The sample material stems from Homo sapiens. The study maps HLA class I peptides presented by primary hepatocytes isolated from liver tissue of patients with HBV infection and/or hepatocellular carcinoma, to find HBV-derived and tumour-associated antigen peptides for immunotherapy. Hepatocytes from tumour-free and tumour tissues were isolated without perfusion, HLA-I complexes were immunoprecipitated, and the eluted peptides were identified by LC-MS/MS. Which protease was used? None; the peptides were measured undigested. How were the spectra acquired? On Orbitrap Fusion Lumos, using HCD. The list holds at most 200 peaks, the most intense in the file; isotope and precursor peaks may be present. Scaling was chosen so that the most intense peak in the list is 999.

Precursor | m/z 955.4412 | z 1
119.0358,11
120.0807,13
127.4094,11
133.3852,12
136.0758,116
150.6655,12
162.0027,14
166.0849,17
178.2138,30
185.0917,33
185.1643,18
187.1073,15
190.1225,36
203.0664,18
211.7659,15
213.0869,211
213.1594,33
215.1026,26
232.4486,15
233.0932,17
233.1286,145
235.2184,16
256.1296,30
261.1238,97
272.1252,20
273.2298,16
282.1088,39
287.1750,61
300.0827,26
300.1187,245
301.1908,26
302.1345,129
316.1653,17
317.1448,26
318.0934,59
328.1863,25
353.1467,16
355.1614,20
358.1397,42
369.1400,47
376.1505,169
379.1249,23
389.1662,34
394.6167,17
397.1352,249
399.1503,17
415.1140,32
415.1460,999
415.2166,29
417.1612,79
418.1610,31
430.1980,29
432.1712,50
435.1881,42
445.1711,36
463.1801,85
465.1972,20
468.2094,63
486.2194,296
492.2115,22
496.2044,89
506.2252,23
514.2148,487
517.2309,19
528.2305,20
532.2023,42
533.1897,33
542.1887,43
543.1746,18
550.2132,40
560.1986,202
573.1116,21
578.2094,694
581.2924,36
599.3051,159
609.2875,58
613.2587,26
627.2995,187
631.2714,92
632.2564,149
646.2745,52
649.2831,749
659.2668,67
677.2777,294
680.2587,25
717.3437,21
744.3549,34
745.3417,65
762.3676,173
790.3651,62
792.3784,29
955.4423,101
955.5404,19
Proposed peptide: YPDSDVLF [firm]
PTMs: none | Calculated monoisotopic mass: 954.4335 Da | Mass error: +0.5 ppm | Cleavages seen: 7 of 7 | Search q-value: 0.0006 | Protein match: Cytochrome P450 7B1 (CYP7B1, O75881) | Protein positions: 493-500 | Neutral mass: 954.434 Da | Order taken from the database: none
Annotation: 120.0807 is F immonium | 136.0758 is Y immonium | 166.0849 is y1 | 233.1286 is a2 | 261.1238 is b2 | 282.1088 is internal PDS-H2O | 300.0827 is internal DSD-H2O | 300.1187 is internal PDS | 302.1345 is internal SDV | 318.0934 is internal DSD | 328.1863 is internal DVL | 376.1505 is b3 | 415.1460 is internal PDSD | 415.2166 is internal SDVL | 417.1612 is internal DSDV | 418.1610 is internal DSDV isotope | 435.1881 is a4 | 445.1711 is b4-H2O | 463.1801 is b4 | 514.2148 is internal PDSDV | 550.2132 is a5 | 560.1986 is b5-H2O | 578.2094 is b5 | 627.2995 is internal PDSDVL | 649.2831 is a6 | 659.2668 is b6-H2O | 677.2777 is b6 | 762.3676 is a7 | 790.3651 is b7 | 792.3784 is y7 | 955.4423 is parent